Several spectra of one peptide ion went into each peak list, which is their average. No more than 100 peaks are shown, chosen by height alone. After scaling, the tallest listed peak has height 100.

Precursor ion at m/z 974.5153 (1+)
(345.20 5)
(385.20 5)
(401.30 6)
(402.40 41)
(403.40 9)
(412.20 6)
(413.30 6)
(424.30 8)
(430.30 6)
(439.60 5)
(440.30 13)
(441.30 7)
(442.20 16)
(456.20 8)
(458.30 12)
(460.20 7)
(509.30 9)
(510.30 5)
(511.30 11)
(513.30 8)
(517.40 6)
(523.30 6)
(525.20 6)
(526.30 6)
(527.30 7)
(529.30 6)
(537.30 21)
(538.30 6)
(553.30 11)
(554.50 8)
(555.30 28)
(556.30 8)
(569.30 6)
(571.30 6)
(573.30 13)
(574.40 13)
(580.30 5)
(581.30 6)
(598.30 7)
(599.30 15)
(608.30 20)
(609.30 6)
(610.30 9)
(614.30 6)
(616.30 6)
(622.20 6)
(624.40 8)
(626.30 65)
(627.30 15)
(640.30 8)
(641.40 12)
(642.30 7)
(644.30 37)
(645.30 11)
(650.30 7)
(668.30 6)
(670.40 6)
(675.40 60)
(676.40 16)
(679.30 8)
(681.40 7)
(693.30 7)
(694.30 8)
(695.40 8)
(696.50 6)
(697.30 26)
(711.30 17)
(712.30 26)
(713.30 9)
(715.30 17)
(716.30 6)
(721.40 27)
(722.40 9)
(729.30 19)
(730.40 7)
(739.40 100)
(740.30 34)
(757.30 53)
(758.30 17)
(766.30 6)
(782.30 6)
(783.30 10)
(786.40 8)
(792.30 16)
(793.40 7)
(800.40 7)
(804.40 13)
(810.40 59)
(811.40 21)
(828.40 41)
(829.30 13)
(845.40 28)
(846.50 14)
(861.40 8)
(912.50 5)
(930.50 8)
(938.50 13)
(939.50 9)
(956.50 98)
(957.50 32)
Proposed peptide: LGETGDAIAK (confidence 0.99)
PTMs: none
Elemental formula: C41H71N11O16
Backbone bonds with an ion: 7 of 9
Order not fixed by the main ion series: L1-G2, T4-G5
Peak assignments:
y4	402.40
y7	675.40
y8	804.40
b5	458.30
b6	573.30
b7	644.30
b8	757.30
b9	828.40
b5-H2O	440.30
b6-H2O	555.30
b7-H2O	626.30
b8-H2O	739.40
b9-H2O	810.40
parent-H2O	956.50
y4 iso1	403.40
b7-H2O iso1	627.30
b7 iso1	645.30
y7 iso1	676.40
b8-H2O iso1	740.30
b8 iso1	758.30
b9-H2O iso1	811.40
b9 iso1	829.30

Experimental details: Origin (species): Escherichia coli. The fragments were produced by CID. MS2 resolution: low (0.5 m/z tolerance).